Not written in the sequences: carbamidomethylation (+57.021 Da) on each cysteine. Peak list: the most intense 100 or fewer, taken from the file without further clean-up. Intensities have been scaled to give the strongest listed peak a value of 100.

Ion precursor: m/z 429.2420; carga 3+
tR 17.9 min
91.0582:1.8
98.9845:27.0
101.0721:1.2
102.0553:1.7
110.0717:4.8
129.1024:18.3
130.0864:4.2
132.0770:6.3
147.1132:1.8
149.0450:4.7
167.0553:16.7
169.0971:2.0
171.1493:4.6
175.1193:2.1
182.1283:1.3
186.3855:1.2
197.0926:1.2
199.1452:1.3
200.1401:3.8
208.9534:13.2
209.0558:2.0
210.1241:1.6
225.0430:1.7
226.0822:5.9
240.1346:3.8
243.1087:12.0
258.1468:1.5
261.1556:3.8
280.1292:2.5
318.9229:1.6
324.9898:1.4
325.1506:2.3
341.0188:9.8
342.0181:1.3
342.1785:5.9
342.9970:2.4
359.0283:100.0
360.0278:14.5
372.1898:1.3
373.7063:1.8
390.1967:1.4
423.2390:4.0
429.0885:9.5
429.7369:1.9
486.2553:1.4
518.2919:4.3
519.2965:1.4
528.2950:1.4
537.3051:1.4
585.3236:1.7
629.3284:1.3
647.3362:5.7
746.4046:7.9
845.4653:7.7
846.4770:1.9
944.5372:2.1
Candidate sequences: {"VNQVVVEKENK": 0.99}
Mods: none | Calculated monoisotopic mass: 1284.7038 Da | Precursor mass error: +0.3 ppm | Share of listed intensity explained: 23% | Cleavages seen: 8 of 10 | Taxon: Dreissena polymorpha | Precursor neutral mass: 1284.704 Da | Residues the ladder does not order: V1-Q3
Ion assignments: 147.1132 = y1, 261.1556 = y2, 390.1967 = y3, 518.2919 = y4, 647.3362 = y5, 746.4046 = y6, 373.7063 = y6²⁺, 845.4653 = y7, 423.2390 = y7²⁺, 944.5372 = y8, 342.1785 = b3, 129.1024 = y1-H2O, 130.0864 = y1-NH3, 372.1898 = y3-H2O, 629.3284 = y5-H2O, 528.2950 = y9-NH3²⁺, 197.0926 = b2-NH3, 325.1506 = b3-NH3, 101.0721 = immonium Q, 102.0553 = immonium E, 519.2965 = y4 13C

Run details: The sample comes from Dreissena polymorpha. Proteins were cut into peptides with trypsin. Tandem mass spectra were obtained on Q Exactive HF.